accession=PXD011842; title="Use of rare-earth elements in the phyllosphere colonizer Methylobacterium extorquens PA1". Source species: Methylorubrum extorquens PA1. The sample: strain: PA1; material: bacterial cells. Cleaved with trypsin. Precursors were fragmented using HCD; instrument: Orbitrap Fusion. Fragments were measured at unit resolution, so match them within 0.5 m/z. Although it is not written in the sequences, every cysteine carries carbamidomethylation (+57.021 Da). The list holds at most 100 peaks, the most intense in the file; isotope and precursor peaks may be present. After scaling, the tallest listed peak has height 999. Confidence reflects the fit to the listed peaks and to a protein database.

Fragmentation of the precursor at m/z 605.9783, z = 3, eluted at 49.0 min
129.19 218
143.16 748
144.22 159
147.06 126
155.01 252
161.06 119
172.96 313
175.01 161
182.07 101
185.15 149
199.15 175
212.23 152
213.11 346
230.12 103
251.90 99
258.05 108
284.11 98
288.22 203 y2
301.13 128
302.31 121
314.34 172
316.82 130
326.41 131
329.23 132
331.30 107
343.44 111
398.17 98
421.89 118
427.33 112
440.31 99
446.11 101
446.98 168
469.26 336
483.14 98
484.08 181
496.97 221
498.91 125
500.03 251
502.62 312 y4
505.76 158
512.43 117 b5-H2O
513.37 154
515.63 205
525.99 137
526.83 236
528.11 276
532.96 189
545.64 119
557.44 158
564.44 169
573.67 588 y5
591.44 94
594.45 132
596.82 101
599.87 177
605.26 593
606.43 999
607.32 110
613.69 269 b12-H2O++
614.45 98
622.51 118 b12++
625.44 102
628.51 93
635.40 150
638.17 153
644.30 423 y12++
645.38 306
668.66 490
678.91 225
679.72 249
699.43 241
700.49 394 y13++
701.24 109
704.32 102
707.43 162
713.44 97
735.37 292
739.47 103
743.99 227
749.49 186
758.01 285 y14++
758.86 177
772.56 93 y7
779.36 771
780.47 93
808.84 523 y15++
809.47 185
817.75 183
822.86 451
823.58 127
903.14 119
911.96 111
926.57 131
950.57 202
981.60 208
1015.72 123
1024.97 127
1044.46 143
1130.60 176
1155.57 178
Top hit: EATDIRAN[Deamidated]GDQAATLIR
Match probability: 95%
Elemental formula: C74H126N24O29 | Calculated monoisotopic mass: 1814.9123 Da | Intensity explained: 16% | Bonds covered: 8 of 16 | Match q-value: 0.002 | Precursor neutral mass: 1814.913 Da | Residues whose order the peaks leave open: E1-A2, R6-D10, Q11-A12, T14-L15, I16-R17